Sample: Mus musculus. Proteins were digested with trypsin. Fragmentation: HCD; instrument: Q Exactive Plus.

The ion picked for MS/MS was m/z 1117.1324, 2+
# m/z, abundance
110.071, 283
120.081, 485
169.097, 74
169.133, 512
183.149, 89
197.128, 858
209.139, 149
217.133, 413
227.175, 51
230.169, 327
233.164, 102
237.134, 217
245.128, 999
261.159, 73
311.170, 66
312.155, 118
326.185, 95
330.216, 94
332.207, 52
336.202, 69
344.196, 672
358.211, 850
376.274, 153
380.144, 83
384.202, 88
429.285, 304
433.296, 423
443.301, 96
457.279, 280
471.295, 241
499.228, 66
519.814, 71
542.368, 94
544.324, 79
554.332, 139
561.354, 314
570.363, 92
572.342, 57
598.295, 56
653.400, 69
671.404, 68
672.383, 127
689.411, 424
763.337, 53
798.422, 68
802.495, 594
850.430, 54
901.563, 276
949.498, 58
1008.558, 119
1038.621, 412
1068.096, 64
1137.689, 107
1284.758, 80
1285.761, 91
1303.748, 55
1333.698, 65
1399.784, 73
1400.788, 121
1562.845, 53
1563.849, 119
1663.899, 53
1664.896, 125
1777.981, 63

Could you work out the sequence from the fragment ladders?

A neutral mass of 2232.250 Da follows from the precursor at m/z 1117.1324 with charge 2+.

Series: y; read from: C-terminus; start: water plus a proton (19.018):
y1 376.274: +357.256 = K(+229.16)
y2 433.296: +57.022 = G
y3 561.354: +128.058 = Q
y4 689.411: +128.057 = Q
y5 802.495: +113.084 = L/I
y6 901.563: +99.068 = V
y7 1038.621: +137.058 = H
y8 1137.689: +99.068 = V
y9 1284.758: +147.069 = F
y10 1399.784: +115.026 = D
y11 1562.845: +163.061 = Y
y12 1663.899: +101.054 = T
From the final y ion to the whole peptide (MH+): 569.36 = a stretch that the mass alone does not identify

b ions, from the N-terminus, starting at a proton (1.007):
b2 197.128: +196.121 = tentatively P + V, order unknown
b3 344.196: +147.068 = F
b4 457.279: +113.083 = L/I
b5 570.363: +113.084 = L/I
b6 671.404: +101.041 = T
b8 949.498: +278.094 = tentatively D + Y, or F + M, or M + M(+15.99), order unknown

Partial sequence: [196.121]FLLTYDFVHVLQQGK[+229.1629]. Read L as L or I.

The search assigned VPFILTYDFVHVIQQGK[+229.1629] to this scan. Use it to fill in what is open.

- VP: calculated 196.121, observed 196.121
Its calculated mass is 2232.251 Da, and the precursor gives 2232.250.

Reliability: very high, 99%
Ion assignments: 110.071 is H immonium | 120.081 is F immonium | 169.133 is a2 | 197.128 is b2 | 209.139 is int(VH-CO) | 217.133 is int(PF-CO) | 227.175 is int(IL) | 230.169 is whole tag | 233.164 is int(FI-CO) | 237.134 is int(VH) | 245.128 is int(PF) | 261.159 is int(FI) | 326.185 is b3-H2O | 336.202 is int(VHV) | 344.196 is b3 | 358.211 is int(PFI) | 376.274 is y1 | 380.144 is int(TYD) | 384.202 is int(FVH) | 429.285 is a4 | 433.296 is y2 | 457.279 is b4 | 471.295 is int(PFIL) | 499.228 is int(DFVH) | 542.368 is a5 | 544.324 is y3-NH3 | 561.354 is y3 | 570.363 is b5 | 572.342 is int(PFILT) | 653.400 is b6-H2O | 671.404 is b6 | 672.383 is y4-NH3 | 689.411 is y4 | 802.495 is y5 | 901.563 is y6 | 949.498 is b8 | 1038.621 is y7 | 1137.689 is y8 | 1284.758 is y9 | 1285.761 is y9 13C | 1399.784 is y10 | 1400.788 is y10 13C | 1562.845 is y11 | 1663.899 is y12